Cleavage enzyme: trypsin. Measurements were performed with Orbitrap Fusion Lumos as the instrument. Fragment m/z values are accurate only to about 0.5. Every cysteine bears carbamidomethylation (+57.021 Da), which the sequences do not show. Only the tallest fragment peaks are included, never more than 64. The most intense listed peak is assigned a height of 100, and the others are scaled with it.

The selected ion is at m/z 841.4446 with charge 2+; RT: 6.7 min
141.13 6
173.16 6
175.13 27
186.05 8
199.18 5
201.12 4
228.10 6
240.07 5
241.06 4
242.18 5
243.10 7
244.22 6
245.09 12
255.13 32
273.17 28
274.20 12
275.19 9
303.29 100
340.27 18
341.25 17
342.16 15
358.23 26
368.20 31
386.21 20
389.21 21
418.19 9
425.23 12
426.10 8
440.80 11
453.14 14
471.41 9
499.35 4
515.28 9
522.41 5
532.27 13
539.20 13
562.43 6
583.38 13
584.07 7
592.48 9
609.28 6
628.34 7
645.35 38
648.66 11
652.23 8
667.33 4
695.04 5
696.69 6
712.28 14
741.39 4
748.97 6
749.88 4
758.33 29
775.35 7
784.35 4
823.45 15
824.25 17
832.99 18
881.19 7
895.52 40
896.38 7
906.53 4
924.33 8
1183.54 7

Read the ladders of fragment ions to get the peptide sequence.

Precursor: m/z 841.4446; charge: 2+; neutral mass: 1680.875 Da.

y series | from C-terminus | start H2O + H+ (19.018):
y1 175.13: +156.11 = R
y2 303.29: +128.16 = K/Q
y3 418.19: +114.90 = D
y4 532.27: +114.08 = N
y5 645.35: +113.08 = L/I
y6 758.33: +112.98 = L/I
y7 895.52: +137.19 = H
y9 1183.54: +288.02 = a gap that fits C(+57.02) + K/Q (order open)
Subtract the last y ion from the whole peptide (MH+): 498.34 = a gap of unknown composition

b ions in order from the N-terminus, measured from a proton (1.007):
b 186.05: +185.04 = a gap that fits A + N, or G + K/Q (order open)
b 273.17: +87.12 = S
b 386.21: +113.04 = L/I
b 499.35: +113.14 = L/I
b 924.33: +424.98 = a gap of unknown composition

Putting the steps together: (185.04 Da)SLL(288.02 Da)HLLND(K/Q)R. This is not a full sequence. I and L are not distinguished.

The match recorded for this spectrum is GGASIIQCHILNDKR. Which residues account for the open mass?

GGA accounts for the 185.04 gap (calc. 185.080).
QC(+57.02) accounts for the 288.02 gap (calc. 288.089).
Total: 1680.873 Da calculated, 1680.875 Da from the precursor.

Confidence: 99%
Ion assignments:
175.13 y1
303.29 y2
418.19 y3
532.27 y4
645.35 y5
758.33 y6
895.52 y7
1183.54 y9
592.48 y9++
748.97 y12++
784.35 y13++
186.05 b3
273.17 b4
386.21 b5
499.35 b6
924.33 b9
515.28 y4-NH3
628.34 y5-NH3
741.39 y6-NH3
583.38 y9-H2O++
255.13 b4-H2O
368.20 b5-H2O
609.28 b7-H2O
906.53 b9-H2O
245.09 a4
358.23 a5
896.38 y7 iso1